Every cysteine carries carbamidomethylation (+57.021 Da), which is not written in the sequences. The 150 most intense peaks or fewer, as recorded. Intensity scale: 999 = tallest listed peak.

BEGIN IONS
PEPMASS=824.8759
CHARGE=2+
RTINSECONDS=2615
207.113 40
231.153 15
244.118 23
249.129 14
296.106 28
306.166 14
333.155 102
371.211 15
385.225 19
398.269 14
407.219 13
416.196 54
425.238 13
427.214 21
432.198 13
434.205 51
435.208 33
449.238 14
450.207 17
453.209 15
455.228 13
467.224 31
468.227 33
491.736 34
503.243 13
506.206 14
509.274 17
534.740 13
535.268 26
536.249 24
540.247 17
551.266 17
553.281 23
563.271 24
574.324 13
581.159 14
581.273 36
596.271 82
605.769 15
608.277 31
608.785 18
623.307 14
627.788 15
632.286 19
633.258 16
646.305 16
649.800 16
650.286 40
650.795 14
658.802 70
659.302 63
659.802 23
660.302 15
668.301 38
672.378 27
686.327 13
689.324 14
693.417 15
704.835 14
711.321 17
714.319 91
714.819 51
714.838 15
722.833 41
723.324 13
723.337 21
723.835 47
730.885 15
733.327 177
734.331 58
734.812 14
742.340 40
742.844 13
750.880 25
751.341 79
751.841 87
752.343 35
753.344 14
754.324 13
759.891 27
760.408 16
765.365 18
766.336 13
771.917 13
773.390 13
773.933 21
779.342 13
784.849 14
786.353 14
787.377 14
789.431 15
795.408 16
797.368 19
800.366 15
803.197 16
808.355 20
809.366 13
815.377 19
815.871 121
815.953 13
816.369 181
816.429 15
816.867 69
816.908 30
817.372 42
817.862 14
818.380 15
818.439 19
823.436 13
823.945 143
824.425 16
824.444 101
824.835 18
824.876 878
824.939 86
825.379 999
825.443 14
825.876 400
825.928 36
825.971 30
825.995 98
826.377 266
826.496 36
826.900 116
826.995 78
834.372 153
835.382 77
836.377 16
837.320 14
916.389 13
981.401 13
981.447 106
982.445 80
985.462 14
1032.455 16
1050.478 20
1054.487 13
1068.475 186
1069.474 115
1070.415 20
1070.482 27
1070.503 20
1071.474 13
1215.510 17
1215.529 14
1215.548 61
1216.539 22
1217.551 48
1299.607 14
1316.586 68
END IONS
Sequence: FGQTFSFTHEYER - secure, 99%
Mods: none; Formula: C76H101N19O23; Calculated monoisotopic mass: 1647.7318 Da; Error: +3.3 ppm; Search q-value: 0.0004; Measured neutral mass: 1647.737 Da; Order not shown by the fragments: Y11-R13
Peak assignments: 825.38 = precursor++ isotope, 824.88 = precursor++, 825.88 = precursor++ 2nd isotope, 1068.48 = y8, 816.37 = precursor-NH3++, 733.33 = y5, 834.37 = y6, 815.87 = precursor-H2O++, 1069.47 = y8 isotope, 981.45 = y7, 333.16 = b3, 714.32 = y11-NH3++, 751.84 = y12++ isotope, 596.27 = y4, 982.45 = y7 isotope, 751.34 = y12++, 835.38 = y6 isotope, 658.80 = y10++, 816.87 = precursor-NH3++ isotope, 1316.59 = y10, 659.30 = y10++ isotope, 1215.55 = y9, 734.33 = y5 isotope, 416.20 = b4-H2O, 434.21 = b4, 714.82 = y11-NH3++ isotope, 817.37 = precursor-NH3++ 2nd isotope, 722.83 = y11++, 650.29 = b6-H2O, 742.34 = y12-H2O++, 668.30 = b6, 581.27 = b5, 752.34 = y12++ 2nd isotope, 467.22 = y3, 608.28 = y9++, 1070.48 = y8 2nd isotope, 563.27 = b5-H2O, 659.80 = y10++ 2nd isotope, 553.28 = a5, 723.34 = y11++ isotope, 1050.48 = y8-H2O, 815.38 = b7, 797.37 = b7-H2O, 608.79 = y9++ isotope, 450.21 = y3-NH3, 649.80 = y10-H2O++, 660.30 = y10++ 3rd isotope, 787.38 = a7, 534.74 = y8++, 742.84 = y12-H2O++ isotope

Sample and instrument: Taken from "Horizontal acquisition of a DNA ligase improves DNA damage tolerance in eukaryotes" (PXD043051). The biological source of the sample is Adineta vaga. Experimental condition: material: whole animal soluble protein extract. Proteolysis was carried out with trypsin. Analysis was carried out on timsTOF Pro.